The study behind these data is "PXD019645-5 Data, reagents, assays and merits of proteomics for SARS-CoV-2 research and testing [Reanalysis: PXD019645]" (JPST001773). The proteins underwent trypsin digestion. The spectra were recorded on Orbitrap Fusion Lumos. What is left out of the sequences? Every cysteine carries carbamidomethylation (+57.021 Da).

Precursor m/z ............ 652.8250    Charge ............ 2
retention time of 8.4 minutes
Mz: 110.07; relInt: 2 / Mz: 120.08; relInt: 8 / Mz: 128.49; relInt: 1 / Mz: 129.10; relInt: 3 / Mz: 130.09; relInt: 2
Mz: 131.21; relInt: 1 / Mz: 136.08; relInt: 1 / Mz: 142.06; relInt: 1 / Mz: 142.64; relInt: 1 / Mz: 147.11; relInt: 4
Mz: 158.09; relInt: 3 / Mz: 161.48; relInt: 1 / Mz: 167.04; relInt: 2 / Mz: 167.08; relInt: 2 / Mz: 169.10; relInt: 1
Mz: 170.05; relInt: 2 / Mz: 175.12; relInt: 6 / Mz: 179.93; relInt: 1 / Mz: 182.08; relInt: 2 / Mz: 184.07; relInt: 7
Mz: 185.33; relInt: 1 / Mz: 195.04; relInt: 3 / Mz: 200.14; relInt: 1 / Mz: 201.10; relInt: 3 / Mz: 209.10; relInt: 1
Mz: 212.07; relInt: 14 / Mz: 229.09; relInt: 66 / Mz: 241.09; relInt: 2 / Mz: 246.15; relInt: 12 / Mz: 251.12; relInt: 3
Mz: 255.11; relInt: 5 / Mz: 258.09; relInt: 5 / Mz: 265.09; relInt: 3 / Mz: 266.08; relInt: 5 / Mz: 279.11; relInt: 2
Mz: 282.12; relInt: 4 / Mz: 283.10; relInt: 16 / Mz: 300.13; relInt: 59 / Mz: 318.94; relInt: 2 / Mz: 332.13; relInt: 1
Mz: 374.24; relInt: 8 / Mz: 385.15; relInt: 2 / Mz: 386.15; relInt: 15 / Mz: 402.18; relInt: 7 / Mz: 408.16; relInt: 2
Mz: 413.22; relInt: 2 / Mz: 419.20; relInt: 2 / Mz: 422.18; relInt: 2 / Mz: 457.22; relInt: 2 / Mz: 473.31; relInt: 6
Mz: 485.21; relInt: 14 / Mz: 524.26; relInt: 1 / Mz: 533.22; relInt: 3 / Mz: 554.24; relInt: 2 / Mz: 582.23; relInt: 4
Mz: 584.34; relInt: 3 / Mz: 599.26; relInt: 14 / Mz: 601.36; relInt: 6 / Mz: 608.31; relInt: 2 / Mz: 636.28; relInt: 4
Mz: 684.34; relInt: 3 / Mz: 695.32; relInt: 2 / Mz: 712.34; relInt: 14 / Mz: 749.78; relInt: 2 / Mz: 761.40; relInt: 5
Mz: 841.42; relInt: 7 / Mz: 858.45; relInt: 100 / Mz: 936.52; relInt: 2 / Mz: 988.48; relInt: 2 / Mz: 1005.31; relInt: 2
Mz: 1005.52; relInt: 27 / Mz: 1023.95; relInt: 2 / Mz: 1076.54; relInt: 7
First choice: NNAFPCQVNIK (prob. 99%)
Calculated mass: 1303.6343 Da; Mass error: +0.9 ppm; Bond coverage: 8 of 10; Precursor neutral mass: 1303.635 Da; Stretches of unproven order: N9-I10
Ions assigned:
- 120.08: immonium F
- 129.10: y1-H2O
- 130.09: y1-NH3
- 147.11: y1
- 201.10: a2
- 212.07: b2-NH3
- 229.09: b2
- 258.09: internal PC
- 282.12: b3-H2O
- 283.10: b3-NH3
- 300.13: b3
- 374.24: y3
- 386.15: internal PCQ
- 473.31: y4
- 485.21: internal PCQV
- 533.22: internal FPCQ
- 584.34: y5-NH3
- 599.26: internal PCQVN
- 601.36: y5
- 712.34: internal PCQVNI
- 761.40: y6
- 841.42: y7-NH3
- 858.45: y7
- 988.48: y8-NH3
- 1005.52: y8